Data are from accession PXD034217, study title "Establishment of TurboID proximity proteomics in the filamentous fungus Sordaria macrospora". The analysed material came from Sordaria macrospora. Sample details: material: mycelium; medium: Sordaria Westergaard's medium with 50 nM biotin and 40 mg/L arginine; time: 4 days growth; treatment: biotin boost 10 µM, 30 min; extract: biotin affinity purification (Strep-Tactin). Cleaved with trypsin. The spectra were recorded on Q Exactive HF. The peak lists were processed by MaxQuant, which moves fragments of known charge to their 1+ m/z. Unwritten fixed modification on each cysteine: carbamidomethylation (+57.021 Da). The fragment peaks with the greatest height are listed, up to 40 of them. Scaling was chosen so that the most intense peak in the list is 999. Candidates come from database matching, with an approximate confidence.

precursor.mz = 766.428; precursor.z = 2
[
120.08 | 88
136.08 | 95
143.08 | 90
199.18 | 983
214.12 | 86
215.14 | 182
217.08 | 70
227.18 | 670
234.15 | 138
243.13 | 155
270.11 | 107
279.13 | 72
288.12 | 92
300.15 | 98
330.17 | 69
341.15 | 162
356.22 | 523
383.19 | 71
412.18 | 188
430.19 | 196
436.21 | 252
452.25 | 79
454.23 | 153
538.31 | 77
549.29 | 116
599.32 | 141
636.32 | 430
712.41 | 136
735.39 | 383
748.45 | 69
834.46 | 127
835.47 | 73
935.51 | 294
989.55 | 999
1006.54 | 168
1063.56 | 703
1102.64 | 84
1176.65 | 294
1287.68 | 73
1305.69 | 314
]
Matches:
- LIELGATVVSLSDSK 90%
PTMs: none | Calculated mass: 1530.8505 Da | Species: Sordaria macrospora | Neutral mass: 1530.841 Da | Residues the ladder does not order: S12-D13, S14-K15
Peak annotations: 199.18 a(2), 1063.56 y(11), 227.18 b(2), 356.22 b(3), 636.32 y(6), 735.39 y(7), 1305.69 y(13), 935.51 y(9), 1176.65 y(12), 436.21 y(4), 215.14 int. IE-CO, 1006.54 y(10), 243.13 int. IE, 234.15 y(2), 834.46 y(8), 549.29 y(5), 1287.68 y(13)-H2O